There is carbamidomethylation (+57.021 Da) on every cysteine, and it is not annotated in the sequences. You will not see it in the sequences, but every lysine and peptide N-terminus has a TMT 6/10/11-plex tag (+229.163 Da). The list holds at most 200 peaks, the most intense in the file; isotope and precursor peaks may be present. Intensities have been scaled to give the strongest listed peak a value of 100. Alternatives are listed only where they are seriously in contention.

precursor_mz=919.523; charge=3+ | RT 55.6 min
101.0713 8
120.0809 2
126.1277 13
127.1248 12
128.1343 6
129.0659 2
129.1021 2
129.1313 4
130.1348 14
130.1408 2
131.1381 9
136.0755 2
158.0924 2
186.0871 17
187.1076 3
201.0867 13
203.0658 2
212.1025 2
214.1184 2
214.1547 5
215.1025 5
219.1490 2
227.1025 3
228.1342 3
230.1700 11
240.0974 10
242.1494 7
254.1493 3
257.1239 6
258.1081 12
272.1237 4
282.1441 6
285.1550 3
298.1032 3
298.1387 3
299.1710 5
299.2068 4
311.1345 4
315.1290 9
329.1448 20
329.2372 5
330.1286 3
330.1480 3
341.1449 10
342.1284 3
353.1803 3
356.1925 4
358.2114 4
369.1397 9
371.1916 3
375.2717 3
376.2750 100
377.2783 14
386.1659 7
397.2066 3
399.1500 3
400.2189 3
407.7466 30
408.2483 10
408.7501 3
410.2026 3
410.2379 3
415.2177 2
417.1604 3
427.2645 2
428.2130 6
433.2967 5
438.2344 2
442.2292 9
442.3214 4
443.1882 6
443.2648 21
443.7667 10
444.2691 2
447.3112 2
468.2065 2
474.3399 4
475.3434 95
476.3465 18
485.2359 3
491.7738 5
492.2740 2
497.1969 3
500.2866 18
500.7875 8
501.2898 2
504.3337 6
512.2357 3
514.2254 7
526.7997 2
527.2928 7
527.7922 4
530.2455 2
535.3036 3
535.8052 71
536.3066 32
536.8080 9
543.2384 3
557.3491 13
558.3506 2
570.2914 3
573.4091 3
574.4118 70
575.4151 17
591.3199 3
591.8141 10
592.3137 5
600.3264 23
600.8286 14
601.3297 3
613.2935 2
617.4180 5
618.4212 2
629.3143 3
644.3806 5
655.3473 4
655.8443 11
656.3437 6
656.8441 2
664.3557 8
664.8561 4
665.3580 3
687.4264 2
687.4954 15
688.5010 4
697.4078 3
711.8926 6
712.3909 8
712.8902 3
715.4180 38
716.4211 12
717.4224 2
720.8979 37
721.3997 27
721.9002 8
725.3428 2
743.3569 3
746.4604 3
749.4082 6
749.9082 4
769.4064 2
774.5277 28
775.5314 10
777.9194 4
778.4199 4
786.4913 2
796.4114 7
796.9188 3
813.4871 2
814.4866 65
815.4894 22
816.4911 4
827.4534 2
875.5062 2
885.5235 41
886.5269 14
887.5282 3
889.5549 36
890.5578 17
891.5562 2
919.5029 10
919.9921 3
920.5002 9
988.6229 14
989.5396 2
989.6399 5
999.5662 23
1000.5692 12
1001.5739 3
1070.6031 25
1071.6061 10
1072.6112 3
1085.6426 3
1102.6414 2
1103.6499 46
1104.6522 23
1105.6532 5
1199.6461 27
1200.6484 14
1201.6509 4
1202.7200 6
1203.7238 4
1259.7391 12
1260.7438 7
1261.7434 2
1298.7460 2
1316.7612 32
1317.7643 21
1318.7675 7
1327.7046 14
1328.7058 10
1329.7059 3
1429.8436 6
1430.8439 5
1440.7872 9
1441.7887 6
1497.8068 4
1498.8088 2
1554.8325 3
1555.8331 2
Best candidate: VLDSAVANAEQLGGVDVDSLVVK
Posterior probability: 99%
Elemental formula: C115[13C]8H208N28[15N]2O40
Calculated mass: 2755.5373 Da
Backbone bonds with an ion: 22 of 22
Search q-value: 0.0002
Source protein: Large ribosomal subunit protein uL22 (rplV, A0A6P1ZEH5)
Location: 50-72
Taxon: Oceanidesulfovibrio marinus
Fragment assignments: 101.0713 imm Q, 126.1277 tag reporter, 127.1248 tag reporter, 128.1343 tag reporter, 129.1313 tag reporter, 130.1348 tag reporter, 130.1408 tag reporter, 131.1381 tag reporter, 158.0924 int AN-28, 186.0871 int AN, 187.1076 int VD-28, 201.0867 int AE, 203.0658 int DS, 214.1184 int GGV, 214.1547 int QL-28, 215.1025 int VD, 228.1342 int LGG, 230.1700 intact tag, 240.0974 int EQ-18, 242.1494 int QL, 257.1239 int ANA, 258.1081 int EQ, 272.1237 int GVD, 285.1550 int VAN, 299.1710 int QLG, 311.1345 int AEQ-18, 315.1290 int NAE, 329.1448 int AEQ, 329.2372 b_1, 330.1286 int DVD, 330.1480 int AEQ M+1, 353.1803 int EQL-18, 356.1925 int AVAN, 371.1916 int EQL, 376.2750 y_1, 377.2783 y_1 M+1, 386.1659 int ANAE, 415.2177 int VDSL, 417.1604 int DVDS, 428.2130 int EQLG, 442.2292 int AEQL, 442.3214 b_2, 443.1882 int NAEQ, 475.3434 y_2, 476.3465 y_2 M+1, 557.3491 b_3, 558.3506 b_3 M+1, 574.4118 y_3, 575.4151 y_3 M+1, 644.3806 b_4, 687.4264 a_5, 687.4954 y_4, 688.5010 y_4 M+1, 697.4078 b_5-18, 715.4180 b_5, 716.4211 b_5 M+1, 717.4224 b_5 M+2, 774.5277 y_5, 775.5314 y_5 M+1, 786.4913 a_6, 814.4866 b_6, 815.4894 b_6 M+1, 816.4911 b_6 M+2, 885.5235 b_7, 886.5269 b_7 M+1, 887.5282 b_7 M+2, 889.5549 y_6, 890.5578 y_6 M+1, 891.5562 y_6 M+2, 988.6229 y_7, 999.5662 b_8, 1000.5692 b_8 M+1, 1001.5739 b_8 M+2, 1070.6031 b_9, 1071.6061 b_9 M+1, 1072.6112 b_9 M+2, 1085.6426 y_8-18, 1103.6499 y_8, 1104.6522 y_8 M+1, 1105.6532 y_8 M+2, 1199.6461 b_10, 1200.6484 b_10 M+1, 1201.6509 b_10 M+2, 1202.7200 y_9, 1203.7238 y_9 M+1, 1259.7391 y_10, 1260.7438 y_10 M+1, 1261.7434 y_10 M+2, 1298.7460 y_11-18, 1316.7612 y_11, 1317.7643 y_11 M+1, 1318.7675 y_11 M+2, 1327.7046 b_11, 1328.7058 b_11 M+1, 1329.7059 b_11 M+2, 1429.8436 y_12, 1430.8439 y_12 M+1, 1440.7872 b_12, 1441.7887 b_12 M+1, 1497.8068 b_13, 1498.8088 b_13 M+1, 1554.8325 b_14, 1555.8331 b_14 M+1

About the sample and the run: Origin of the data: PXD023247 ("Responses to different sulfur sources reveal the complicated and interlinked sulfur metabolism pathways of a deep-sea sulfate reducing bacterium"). The biological material was derived from Oceanidesulfovibrio marinus. Experimental condition: run type: fraction series; strain: CS1; material: cells. Peptides were generated by digestion with trypsin. Fragment spectra were generated by HCD and measured on Q Exactive Plus.